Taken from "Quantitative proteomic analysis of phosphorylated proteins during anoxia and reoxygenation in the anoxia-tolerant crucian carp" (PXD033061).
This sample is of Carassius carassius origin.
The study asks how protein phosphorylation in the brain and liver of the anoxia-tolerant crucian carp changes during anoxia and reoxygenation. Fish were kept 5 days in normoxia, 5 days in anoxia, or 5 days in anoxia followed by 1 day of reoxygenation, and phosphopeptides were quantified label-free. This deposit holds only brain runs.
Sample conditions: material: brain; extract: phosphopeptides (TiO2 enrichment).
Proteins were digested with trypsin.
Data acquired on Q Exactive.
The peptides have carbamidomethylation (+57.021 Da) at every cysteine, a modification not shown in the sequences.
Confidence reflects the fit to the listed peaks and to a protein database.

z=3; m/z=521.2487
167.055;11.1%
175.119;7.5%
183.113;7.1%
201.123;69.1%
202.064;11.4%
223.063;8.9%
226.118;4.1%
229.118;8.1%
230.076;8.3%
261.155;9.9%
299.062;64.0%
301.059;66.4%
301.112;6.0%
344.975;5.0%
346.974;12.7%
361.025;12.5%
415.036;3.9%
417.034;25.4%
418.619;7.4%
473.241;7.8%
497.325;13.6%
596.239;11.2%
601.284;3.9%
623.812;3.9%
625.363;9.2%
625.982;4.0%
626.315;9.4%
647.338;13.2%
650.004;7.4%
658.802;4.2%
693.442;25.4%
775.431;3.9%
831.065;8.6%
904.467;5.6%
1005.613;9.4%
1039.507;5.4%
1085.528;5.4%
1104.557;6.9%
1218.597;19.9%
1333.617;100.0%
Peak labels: {"a(2)": 201.123, "b(2)": 229.118, "y(2)": 261.155, "int. DNA": 301.112, "y(11)-NH3++": 601.284, "y(6)": 647.338, "y(12)-NH3++": 658.802, "y(7)": 775.431, "y(8)": 904.467, "y(10)": 1104.557, "y(11)": 1218.597, "y(12)": 1333.617}
Sequence: DLDNAEEKSDALNK
Posterior probability: 0.99
Monoisotopic mass: 1560.7267 Da | Precursor mass error: -1.6 ppm | Intensity explained: 40% | Cleavages seen: 7 of 13 | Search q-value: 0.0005 | Observed mass: 1560.724 Da | Order not fixed by the main ion series: D1-L2, A5-E6, S9-L12, N13-K14